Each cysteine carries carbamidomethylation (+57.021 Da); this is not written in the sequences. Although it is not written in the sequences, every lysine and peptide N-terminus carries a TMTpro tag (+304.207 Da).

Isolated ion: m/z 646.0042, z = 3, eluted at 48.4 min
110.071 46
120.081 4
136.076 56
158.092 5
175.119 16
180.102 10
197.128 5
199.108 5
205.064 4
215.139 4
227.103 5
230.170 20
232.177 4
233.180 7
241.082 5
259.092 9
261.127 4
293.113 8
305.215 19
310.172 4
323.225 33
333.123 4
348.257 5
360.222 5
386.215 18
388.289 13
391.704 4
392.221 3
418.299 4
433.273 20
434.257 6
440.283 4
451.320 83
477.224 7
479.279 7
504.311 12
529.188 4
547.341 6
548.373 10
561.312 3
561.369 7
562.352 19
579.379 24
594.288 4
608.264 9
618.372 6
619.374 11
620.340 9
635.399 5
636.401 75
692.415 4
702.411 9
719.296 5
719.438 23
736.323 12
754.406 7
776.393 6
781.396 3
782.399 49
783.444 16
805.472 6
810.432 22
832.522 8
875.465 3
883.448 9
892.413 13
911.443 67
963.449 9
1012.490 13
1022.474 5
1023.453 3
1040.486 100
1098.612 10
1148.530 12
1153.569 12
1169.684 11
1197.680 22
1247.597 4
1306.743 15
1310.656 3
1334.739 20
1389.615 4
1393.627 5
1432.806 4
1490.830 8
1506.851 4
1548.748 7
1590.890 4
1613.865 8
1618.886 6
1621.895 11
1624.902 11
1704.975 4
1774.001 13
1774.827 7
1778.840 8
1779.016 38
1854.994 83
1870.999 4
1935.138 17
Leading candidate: QADYEELM[+15.9949]GQK, 99%
Mods: oxidation on M8
Molecular formula: C71[13C]14H136N16[15N]4O28S
Matched intensity: 45%
Bonds covered: 9 of 10
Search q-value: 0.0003
Protein: GRIP1-associated protein 1 (Gripap1, Q9JHZ4)
Location: 370-380
Taxon: Rattus norvegicus
What each peak is: immonium Y 136.076, intact tag 305.215, int M[+15.9949]GQ 333.123, y4-CH4SO 2+ 360.222, y4 2+ 392.221, b1 433.273, y1 451.320, b2 504.311, y2-H2O 561.369, y2-NH3 562.352, y2 579.379, y3-NH3 619.374, y3 636.401, y4-CH4SO 719.438, a4 754.406, b4 782.399, y5-CH4SO 832.522, a5 883.448, b5 911.443, a6 1012.490, b6-H2O 1022.474, b6-NH3 1023.453, b6 1040.486, b7 1153.569

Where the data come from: Sampled organism(s): Rattus norvegicus. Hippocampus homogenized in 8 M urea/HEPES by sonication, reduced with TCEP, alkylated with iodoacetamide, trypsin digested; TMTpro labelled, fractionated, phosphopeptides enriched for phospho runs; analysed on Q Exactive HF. Experimental condition: material: hippocampus; time: young adult (8 weeks old at start); tmt mix: ethanol gavage and water gavage rats; fraction: 15. Enzyme: trypsin. Spectra from Q Exactive HF.